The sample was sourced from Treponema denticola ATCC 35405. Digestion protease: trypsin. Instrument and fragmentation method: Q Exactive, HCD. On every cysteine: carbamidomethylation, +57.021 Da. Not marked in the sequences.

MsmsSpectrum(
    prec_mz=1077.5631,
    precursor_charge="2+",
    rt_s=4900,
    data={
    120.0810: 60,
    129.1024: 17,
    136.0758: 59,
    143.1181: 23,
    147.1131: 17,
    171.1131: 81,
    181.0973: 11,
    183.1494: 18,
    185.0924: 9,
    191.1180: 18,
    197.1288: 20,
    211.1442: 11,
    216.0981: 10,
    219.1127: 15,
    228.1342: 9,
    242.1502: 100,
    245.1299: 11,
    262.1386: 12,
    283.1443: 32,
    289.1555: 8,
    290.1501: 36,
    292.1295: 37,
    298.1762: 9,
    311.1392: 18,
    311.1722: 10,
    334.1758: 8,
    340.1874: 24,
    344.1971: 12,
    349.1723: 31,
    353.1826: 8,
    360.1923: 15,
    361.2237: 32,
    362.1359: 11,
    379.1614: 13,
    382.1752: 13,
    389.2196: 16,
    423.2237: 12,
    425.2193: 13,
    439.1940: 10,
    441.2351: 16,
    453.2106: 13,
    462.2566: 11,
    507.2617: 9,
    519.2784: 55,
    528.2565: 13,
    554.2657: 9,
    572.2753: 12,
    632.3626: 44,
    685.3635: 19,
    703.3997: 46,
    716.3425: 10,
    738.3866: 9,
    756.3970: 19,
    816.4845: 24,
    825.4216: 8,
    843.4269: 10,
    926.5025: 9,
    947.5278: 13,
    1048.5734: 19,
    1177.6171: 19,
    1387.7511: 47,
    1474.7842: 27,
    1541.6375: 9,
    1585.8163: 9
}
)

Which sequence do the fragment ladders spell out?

Precursor record: m/z 1077.5631 | charge 2+ | neutral mass 2153.112 Da.

The y ladder begins at 19.018 (water plus a proton) and is read from the C-terminus:
y1 147.1131: +128.0953 = K
y2 262.1386: +115.0255 = D
y3 349.1723: +87.0337 = S
y4 462.2566: +113.0843 = L/I
y5 519.2784: +57.0218 = G
y6 632.3626: +113.0842 = L/I
y7 703.3997: +71.0371 = A
y8 816.4845: +113.0848 = L/I
y9 947.5278: +131.0433 = M
y10 1048.5734: +101.0456 = T
y11 1177.6171: +129.0437 = E
y13 1387.7511: +210.1340 = possibly L/I + P
y14 1474.7842: +87.0331 = S
MH+ - last y ion: 679.33 = residues not identified by this step

For the b series, read from the N-terminus and start from a proton (1.007):
b2 171.1131: +170.1058 = possibly A + V, or G + L/I
b3 242.1502: +71.0371 = A
b4 389.2196: +147.0694 = F

Given the precursor mass, the b ion at 389.2196 and the y ion at 1474.7842 break bonds that are 291.12 apart: possibly Q + Y

That gives {170.1058}AF{291.12}S{210.1340}ETMLALGLSDK; these steps do not settle the rest. Mass does not tell L from I, so L stands for either.

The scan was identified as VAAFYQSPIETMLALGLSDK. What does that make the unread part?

VA accounts for the 170.1058 gap (calc. 170.106).
YQ accounts for the 291.12 gap (calc. 291.122).
PI accounts for the 210.1340 gap (calc. 210.137).
Its calculated mass is 2153.108 Da, and the precursor gives 2153.112.

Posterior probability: 0.99
Assignments:
* 120.0810 = F immonium
* 129.1024 = y1-H2O
* 136.0758 = Y immonium
* 143.1181 = a2
* 147.1131 = y1
* 171.1131 = b2
* 183.1494 = int(PI-CO)
* 185.0924 = int(SP)
* 191.1180 = int(AF-CO)
* 211.1442 = int(PI)
* 216.0981 = int(QS)
* 219.1127 = int(AF)
* 242.1502 = b3
* 245.1299 = int(ML)
* 262.1386 = y2
* 283.1443 = int(FY-CO)
* 290.1501 = int(AAF)
* 292.1295 = int(YQ)
* 298.1762 = int(SPI)
* 311.1392 = int(FY)
* 340.1874 = int(PIE)
* 349.1723 = y3
* 361.2237 = a4
* 362.1359 = int(ETM)
* 379.1614 = int(YQS)
* 382.1752 = int(AFY)
* 389.2196 = b4
* 441.2351 = int(PIET)
* 453.2106 = int(AAFY)
* 462.2566 = y4
* 519.2784 = y5
* 572.2753 = int(PIETM)
* 632.3626 = y6
* 685.3635 = int(PIETML)
* 703.3997 = y7
* 816.4845 = y8
* 947.5278 = y9
* 1048.5734 = y10
* 1177.6171 = y11
* 1387.7511 = y13
* 1474.7842 = y14
* 1585.8163 = y15-NH3